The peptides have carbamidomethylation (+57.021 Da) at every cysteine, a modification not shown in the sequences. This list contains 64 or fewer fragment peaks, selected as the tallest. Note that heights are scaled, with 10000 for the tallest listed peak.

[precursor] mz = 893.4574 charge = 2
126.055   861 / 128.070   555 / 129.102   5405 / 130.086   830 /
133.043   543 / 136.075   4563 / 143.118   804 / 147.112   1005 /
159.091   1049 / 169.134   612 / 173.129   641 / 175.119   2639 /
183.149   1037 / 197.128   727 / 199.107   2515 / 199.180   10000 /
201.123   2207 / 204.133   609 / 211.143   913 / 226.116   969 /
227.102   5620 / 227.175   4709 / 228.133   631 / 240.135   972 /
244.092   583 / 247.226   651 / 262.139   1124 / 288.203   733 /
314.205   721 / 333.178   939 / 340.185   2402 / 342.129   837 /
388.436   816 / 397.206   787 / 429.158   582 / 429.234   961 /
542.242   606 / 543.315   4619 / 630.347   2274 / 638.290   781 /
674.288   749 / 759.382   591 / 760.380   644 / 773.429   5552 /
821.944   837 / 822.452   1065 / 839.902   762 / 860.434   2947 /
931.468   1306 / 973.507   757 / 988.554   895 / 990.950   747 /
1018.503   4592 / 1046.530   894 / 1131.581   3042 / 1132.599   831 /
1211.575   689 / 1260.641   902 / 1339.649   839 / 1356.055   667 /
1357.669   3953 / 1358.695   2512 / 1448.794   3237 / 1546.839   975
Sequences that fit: {"LLSDPELSATESPLADK": 0.99}
Modifications: none; Chemical formula: C77H128N18O30; Calculated mass: 1784.9044 Da; Matched intensity: 62%; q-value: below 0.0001; Neutral mass: 1784.900 Da
Peak labels:
126.055   861 "?" / 128.070   555 "?" / 129.102   5405 "y1-H2O" / 130.086   830 "y1-NH3" /
133.043   543 "?" / 136.075   4563 "?" / 143.118   804 "?" / 147.112   1005 "y1" /
159.091   1049 "?" / 169.134   612 "?" / 173.129   641 "int. LS-CO" / 175.119   2639 "?" /
183.149   1037 "int. PL-CO" / 197.128   727 "?" / 199.107   2515 "int. PE-CO" / 199.180   10000 "a2" /
201.123   2207 "int. LS" / 204.133   609 "?" / 211.143   913 "int. PL" / 226.116   969 "?" /
227.102   5620 "int. PE" / 227.175   4709 "b2" / 228.133   631 "?" / 240.135   972 "?" /
244.092   583 "?" / 247.226   651 "?" / 262.139   1124 "y2" / 288.203   733 "?" /
314.205   721 "b3" / 333.178   939 "y3" / 340.185   2402 "int. PEL" / 342.129   837 "int. DPE" /
388.436   816 "?" / 397.206   787 "int. PLAD" / 429.158   582 "int. SDPE" / 429.234   961 "b4" /
542.242   606 "?" / 543.315   4619 "y5" / 630.347   2274 "y6" / 638.290   781 "?" /
674.288   749 "?" / 759.382   591 "y7" / 760.380   644 "?" / 773.429   5552 "?" /
821.944   837 "?" / 822.452   1065 "?" / 839.902   762 "?" / 860.434   2947 "y8" /
931.468   1306 "y9" / 973.507   757 "?" / 988.554   895 "?" / 990.950   747 "?" /
1018.503   4592 "y10" / 1046.530   894 "?" / 1131.581   3042 "y11" / 1132.599   831 "?" /
1211.575   689 "?" / 1260.641   902 "y12" / 1339.649   839 "y13-H2O" / 1356.055   667 "?" /
1357.669   3953 "y13" / 1358.695   2512 "?" / 1448.794   3237 "?" / 1546.839   975 "?"

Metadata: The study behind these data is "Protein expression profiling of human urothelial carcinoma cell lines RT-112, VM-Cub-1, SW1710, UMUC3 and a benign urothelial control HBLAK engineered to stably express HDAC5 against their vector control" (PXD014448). The material is from Homo sapiens. Peptides were produced with trypsin as the protease. Data were collected with HCD fragmentation on Q Exactive.